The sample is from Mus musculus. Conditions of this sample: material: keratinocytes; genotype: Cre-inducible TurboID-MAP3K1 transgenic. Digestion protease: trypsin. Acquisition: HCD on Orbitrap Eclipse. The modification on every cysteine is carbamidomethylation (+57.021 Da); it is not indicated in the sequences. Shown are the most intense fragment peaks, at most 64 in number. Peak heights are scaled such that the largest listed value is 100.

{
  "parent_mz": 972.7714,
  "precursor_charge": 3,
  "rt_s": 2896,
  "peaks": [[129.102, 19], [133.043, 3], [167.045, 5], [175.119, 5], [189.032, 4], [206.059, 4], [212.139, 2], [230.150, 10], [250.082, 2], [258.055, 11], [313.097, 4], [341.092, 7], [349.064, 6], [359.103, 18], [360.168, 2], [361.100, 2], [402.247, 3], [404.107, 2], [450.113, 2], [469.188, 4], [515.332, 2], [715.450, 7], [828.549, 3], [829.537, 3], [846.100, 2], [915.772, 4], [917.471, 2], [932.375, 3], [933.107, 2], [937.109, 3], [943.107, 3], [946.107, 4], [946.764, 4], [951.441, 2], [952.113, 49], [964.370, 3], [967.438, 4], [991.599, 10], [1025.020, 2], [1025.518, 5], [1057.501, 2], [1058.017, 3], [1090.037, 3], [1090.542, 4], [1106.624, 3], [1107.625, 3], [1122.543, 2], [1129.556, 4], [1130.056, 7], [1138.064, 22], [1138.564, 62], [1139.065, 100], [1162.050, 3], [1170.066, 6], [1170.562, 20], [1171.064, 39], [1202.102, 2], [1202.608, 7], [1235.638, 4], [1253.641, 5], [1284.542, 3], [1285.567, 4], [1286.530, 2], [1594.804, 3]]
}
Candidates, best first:
  [Formyl]-CCTKPESERM[Oxidation]PCTEDYLSLILNR | 0.40
Ion assignments: y19-CH4SO++ 1138.06, y8 991.60, y6 715.45, b2 349.06, y19++ 1170.07, y1 175.12, b1 189.03, y3 402.25, y9 isotope 1107.63, C(cam) immonium 133.04, y9 1106.62, precursor-CH4SO+++ 951.44, b3 450.11, y4 515.33